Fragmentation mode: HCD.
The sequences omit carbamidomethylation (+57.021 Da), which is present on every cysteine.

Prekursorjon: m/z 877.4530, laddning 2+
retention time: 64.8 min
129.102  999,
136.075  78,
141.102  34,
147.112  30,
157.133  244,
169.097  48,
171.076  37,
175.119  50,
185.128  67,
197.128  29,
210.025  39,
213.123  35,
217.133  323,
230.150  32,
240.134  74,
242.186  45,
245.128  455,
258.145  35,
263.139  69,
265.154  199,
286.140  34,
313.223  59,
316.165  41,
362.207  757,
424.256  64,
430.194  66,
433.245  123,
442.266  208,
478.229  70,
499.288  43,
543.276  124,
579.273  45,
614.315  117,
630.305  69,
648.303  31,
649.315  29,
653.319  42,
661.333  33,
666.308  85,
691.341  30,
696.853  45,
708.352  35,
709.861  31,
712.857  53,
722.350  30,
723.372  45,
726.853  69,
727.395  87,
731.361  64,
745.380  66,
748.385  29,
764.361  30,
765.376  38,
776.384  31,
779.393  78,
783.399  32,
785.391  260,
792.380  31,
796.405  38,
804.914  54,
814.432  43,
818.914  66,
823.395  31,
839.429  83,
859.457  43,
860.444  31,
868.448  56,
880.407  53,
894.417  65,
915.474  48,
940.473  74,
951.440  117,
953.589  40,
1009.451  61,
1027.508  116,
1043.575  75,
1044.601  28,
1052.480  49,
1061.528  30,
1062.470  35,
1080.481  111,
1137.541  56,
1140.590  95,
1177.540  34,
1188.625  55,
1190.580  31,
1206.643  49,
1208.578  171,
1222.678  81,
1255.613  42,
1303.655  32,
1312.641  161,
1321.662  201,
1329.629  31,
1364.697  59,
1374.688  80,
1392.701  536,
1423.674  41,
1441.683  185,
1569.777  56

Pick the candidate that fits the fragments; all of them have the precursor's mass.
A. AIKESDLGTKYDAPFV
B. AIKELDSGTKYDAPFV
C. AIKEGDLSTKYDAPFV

The answer is C. Matched b and y ions: 22 for A, 22 for B and 28 for C.

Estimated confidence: 0.99
Ions assigned: imm(Y) 136.075, internal-AP-CO 141.102, a2+ 157.133, internal-AP 169.097, b2+ 185.128, internal-PF-CO 217.133, internal-TK 230.150, internal-KE-H2O 240.134, internal-IK 242.186, internal-PF 245.128, internal-KE 258.145, y2+ 265.154, internal-GDL 286.140, b3+ 313.223, internal-APF 316.165, y3+ 362.207, b4-H2O+ 424.256, internal-KEGD 430.194, y4+ 433.245, b4+ 442.266, internal-KYDA 478.229, b5+ 499.288, b6+ 614.315, b12++ 661.333, b13++ 696.853, b7+ 727.395, b14++ 745.380, y14-H2O++ 776.384, y14++ 785.391, b8+ 814.432, b15++ 818.914, y7+ 839.429, prec-H2O++ 868.448, b9+ 915.474, y8+ 940.473, y9+ 1027.508, b10+ 1043.575, y10+ 1140.590, b11-H2O+ 1188.625, b11+ 1206.643, y11+ 1255.613, b12-H2O+ 1303.655, y12+ 1312.641, b12+ 1321.662, a13+ 1364.697, b13-H2O+ 1374.688, b13+ 1392.701, y13-H2O+ 1423.674, y13+ 1441.683, y14+ 1569.777